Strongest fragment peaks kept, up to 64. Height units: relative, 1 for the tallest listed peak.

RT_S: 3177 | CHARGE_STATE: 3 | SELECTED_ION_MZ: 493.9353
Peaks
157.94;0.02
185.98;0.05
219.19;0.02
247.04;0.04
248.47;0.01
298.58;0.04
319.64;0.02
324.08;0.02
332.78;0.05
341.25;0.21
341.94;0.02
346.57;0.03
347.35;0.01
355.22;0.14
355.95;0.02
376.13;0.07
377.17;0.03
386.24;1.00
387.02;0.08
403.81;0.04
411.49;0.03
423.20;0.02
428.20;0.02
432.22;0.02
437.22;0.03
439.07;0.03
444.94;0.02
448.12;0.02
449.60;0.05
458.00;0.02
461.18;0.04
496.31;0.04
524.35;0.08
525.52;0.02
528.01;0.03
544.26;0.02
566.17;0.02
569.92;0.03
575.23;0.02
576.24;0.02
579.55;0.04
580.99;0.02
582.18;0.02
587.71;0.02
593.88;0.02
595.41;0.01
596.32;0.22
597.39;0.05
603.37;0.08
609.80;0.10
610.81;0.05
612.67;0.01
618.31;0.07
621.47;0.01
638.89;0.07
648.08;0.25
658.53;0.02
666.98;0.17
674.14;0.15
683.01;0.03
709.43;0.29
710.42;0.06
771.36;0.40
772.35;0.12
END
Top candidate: NAPKNALPAERIAD 0.99
PTMs: none; Matched intensity: 60%; Bonds covered: 5 of 13; Protein: Large ribosomal subunit protein eL6 (rpl6, P79071); Protein positions: 143-156; Peptide ends: one end was not made by the enzyme
Explained peaks: 185.98 b2 | 355.22 b7(2+) | 386.24 y7(2+) | 403.81 b8(2+) | 596.32 b6 | 597.39 b6 isotope | 603.37 y5 | 648.08 y12(2+) | 674.14 b13(2+) or y6 | 709.43 b7 | 710.42 b7 isotope | 771.36 y7 | 772.35 y7 isotope

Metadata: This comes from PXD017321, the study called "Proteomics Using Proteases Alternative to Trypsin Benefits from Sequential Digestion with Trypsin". The sample derives from Schizosaccharomyces pombe OY26. The sample: strain: oy26; material: whole cell lysate; extract: in-gel digest with GluC. The digest was prepared with Glu-C. Instrument: LTQ Orbitrap Elite, CID. Low-resolution MS/MS; allow 0.5 m/z on fragment masses.